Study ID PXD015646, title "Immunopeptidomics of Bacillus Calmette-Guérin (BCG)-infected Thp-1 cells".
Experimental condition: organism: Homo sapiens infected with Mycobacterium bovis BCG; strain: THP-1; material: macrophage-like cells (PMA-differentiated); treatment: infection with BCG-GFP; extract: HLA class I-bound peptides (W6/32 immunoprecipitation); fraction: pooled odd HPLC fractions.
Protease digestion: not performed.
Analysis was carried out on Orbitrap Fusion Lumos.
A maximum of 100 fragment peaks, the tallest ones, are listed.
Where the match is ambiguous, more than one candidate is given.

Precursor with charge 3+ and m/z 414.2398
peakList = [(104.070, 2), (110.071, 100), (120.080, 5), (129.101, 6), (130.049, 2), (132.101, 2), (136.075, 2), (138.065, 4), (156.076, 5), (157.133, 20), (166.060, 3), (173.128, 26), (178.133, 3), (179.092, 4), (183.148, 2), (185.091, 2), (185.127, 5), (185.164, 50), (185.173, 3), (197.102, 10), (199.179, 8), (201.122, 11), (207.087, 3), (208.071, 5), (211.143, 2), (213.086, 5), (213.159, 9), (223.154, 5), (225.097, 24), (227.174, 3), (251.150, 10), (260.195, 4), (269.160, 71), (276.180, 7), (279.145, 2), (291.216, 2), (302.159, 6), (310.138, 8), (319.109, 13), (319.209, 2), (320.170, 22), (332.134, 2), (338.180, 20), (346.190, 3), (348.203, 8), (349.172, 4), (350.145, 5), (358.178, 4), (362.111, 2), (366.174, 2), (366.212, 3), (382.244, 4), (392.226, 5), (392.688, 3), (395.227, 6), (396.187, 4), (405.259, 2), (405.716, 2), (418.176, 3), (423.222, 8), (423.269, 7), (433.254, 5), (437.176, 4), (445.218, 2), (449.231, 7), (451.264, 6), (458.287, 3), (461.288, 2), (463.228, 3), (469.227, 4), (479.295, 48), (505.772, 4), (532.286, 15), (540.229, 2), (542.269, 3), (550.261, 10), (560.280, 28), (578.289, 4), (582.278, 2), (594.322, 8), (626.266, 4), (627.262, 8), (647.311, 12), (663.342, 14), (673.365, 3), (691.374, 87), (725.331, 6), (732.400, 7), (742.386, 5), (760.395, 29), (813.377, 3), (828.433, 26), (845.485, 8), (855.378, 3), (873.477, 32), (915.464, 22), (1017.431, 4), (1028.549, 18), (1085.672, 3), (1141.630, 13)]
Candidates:
* VLLSHPDPLHL, very high
Elemental formula: C58H93N15O15 | Monoisotopic mass: 1239.6976 Da | Precursor mass error: +0.0 ppm | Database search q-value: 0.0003 | Source protein: Cleavage and polyadenylation specificity factor subunit 2 (CPSF2, Q9P2I0) | Location: 58-68 | Precursor neutral mass: 1239.698 Da
Interpreted peaks:
immonium H: 110.071
y1: 132.101
int LS-28: 173.128
int PL-28: 183.148
int PD-28: 185.091
a2: 185.164
int SH-28: 197.102
int LL-28: 199.179
int LS: 201.122
int SH-18: 207.087
int PL: 211.143
int PD: 213.086
b2: 213.159
int SH: 225.097
int LL: 227.174
y2-18: 251.150
y2: 269.160
int PDP: 310.138
int LSH-18: 320.170
int LSH: 338.180
y6^2+: 346.190
int PLH: 348.203
int HPD: 350.145
y3: 382.244
y7-18^2+: 405.716
int PDPL: 423.222
int SHPD: 437.176
y8-18^2+: 449.231
int LLSH: 451.264
y4-18: 461.288
int DPLH: 463.228
y4: 479.295
y9-18^2+: 505.772
int PDPLH: 560.280
y5: 594.322
y6-18: 673.365
y6: 691.374
y7: 828.433
y8: 915.464
y9: 1028.549
y10: 1141.630